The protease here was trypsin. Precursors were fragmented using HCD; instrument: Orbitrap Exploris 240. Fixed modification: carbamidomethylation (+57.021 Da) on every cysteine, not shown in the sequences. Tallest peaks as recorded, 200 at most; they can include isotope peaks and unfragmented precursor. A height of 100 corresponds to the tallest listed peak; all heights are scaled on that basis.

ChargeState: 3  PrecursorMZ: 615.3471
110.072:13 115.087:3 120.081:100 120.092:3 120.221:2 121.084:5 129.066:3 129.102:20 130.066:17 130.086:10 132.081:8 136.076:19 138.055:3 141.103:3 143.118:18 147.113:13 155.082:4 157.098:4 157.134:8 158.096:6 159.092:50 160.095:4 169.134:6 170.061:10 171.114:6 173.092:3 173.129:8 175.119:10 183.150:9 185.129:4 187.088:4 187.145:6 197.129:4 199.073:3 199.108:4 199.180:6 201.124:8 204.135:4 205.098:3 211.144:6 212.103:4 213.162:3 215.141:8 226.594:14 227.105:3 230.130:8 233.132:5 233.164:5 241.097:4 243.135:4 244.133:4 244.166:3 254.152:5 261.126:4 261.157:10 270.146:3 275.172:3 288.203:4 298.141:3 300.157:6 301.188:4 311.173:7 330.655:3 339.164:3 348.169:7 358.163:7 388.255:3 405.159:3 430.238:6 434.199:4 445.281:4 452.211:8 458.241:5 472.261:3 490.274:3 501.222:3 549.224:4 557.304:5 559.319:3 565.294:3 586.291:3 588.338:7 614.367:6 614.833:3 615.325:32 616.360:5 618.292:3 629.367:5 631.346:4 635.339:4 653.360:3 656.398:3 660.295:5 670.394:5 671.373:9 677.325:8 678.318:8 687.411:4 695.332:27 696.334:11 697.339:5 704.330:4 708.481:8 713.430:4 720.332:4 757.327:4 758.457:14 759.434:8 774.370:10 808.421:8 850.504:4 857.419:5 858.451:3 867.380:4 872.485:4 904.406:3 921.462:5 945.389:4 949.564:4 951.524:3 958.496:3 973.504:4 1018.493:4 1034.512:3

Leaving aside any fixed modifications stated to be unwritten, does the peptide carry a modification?
No, there is none to report.

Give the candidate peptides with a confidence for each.
1) NPVFVLSDTIAVEALQK: 99%

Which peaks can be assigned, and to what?
120.08 imm(F), 129.10 y1-H2O, 147.11 y1, 130.09 y1-NH3, 588.34 y5, 311.17 b3, 300.16 int(AVE), 670.39 b6, 121.08 imm(F) iso1, 557.30 b5, 458.24 b4, 212.10 b2, 687.41 y6, 973.50 b9, 275.17 y2, 388.26 y3

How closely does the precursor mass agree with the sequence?
With a calculated m/z of 615.3436, the error comes to +5.6 ppm.

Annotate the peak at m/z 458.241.
m/z 458.241 = b4; the first 4 residues (NPVF), charge 1+.